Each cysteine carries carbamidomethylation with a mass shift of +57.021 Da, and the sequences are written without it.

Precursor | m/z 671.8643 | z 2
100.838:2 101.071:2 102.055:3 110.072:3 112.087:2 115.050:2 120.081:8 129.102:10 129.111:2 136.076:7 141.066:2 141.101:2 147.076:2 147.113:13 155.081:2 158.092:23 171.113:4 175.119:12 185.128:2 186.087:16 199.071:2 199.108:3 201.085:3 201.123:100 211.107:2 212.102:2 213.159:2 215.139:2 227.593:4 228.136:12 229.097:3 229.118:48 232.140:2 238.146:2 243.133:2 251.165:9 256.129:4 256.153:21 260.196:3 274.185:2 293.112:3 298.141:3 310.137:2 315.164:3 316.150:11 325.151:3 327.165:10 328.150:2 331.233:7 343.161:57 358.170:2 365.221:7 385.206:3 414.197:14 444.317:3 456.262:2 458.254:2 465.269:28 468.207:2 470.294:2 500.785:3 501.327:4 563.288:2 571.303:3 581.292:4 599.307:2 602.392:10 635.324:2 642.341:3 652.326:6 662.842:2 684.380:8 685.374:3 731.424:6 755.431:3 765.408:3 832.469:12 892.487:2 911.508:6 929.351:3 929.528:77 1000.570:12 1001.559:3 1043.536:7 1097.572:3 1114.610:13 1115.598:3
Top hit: DINAPTEGTLALK
How sure: secure
Mods: none | Precursor error: +0.0 ppm | Share of listed intensity explained: 70% | Cleavages seen: 10 of 12 | From protein: Signal peptide peptidase SppA, 36K type (sppA, Q1D9H3) | Residues: 167-179 | Taxon: Myxococcus xanthus | Neutral mass: 1341.714 Da
Fragment assignments: 201.12 (a2); 929.53 (y9); 343.16 (b3); 229.12 (b2); 465.27 (y9²⁺); 158.09 (internal NA-CO); 186.09 (internal NA); 414.20 (b4); 1114.61 (y11); 147.11 (y1); 832.47 (y8); 1000.57 (y10); 228.14 (internal IN); 602.39 (y6); 129.10 (y1-H2O); 331.23 (y3); 911.51 (y9-H2O); 731.42 (y7); 171.11 (internal PT-CO); 325.15 (b3-H2O); 199.11 (internal PT); 444.32 (y4); 260.20 (y2); 102.06 (immonium E); 315.16 (a3); 1097.57 (y11-NH3); 500.79 (y10²⁺); 328.15 (internal PTE); 310.14 (internal PTE-H2O); 215.14 (internal TL); 211.11 (b2-H2O); 456.26 (y9-H2O²⁺); 185.13 (internal LA)

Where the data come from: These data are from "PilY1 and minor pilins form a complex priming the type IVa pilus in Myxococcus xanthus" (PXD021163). Biological source: Myxococcus xanthus DK 1622. Conditions of this sample: strain: DK1622 derivative. The proteins underwent trypsin digestion. The instrument was Q Exactive.